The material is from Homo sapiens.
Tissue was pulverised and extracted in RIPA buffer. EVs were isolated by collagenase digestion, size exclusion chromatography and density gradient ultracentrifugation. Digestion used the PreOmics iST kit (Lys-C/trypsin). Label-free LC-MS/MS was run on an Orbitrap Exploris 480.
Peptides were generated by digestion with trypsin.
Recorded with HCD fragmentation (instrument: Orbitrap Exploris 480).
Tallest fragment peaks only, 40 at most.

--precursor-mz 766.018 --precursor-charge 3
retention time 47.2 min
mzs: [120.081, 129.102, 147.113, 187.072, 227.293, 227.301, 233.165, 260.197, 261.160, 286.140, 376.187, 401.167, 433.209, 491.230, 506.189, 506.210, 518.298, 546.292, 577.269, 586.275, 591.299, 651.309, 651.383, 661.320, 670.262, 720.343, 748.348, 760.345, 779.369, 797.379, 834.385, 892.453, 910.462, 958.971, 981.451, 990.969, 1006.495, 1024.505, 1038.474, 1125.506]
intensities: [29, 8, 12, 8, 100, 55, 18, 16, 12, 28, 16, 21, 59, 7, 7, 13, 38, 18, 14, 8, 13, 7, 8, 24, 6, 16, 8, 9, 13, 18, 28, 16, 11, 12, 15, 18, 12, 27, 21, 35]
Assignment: EGEPRIDINM[Oxidation]SGFNETDDLK [high, 99%]
Mods: oxidation on M10
Chemical formula: C95H150N26O38S
Explained intensity: 46%
Bond coverage: 13 of 19
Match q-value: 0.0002
Measured neutral mass: 2295.032 Da
Order not shown by the fragments: E1-G2, P4-D7, T16-D18
Assigned peaks: {"147.113": "y1 +K", "260.197": "y2 +L", "591.299": "y5 +TDD", "720.343": "y6 +E", "834.385": "y7 +N", "981.451": "y8 +F", "491.230": "y8++", "1038.474": "y9 +G", "1125.506": "y10 +S", "990.969": "y17++", "187.072": "b2 +EG", "797.379": "b7", "910.462": "b8 +I", "1024.505": "b9 +N", "586.275": "b10++ +M[Oxidation]", "129.102": "y1-H2O", "958.971": "y17-CH4SO++", "779.369": "b7-H2O", "892.453": "b8-H2O", "1006.495": "b9-H2O", "577.269": "b10-H2O++", "760.345": "p-NH3+++", "120.081": "imm(F)"}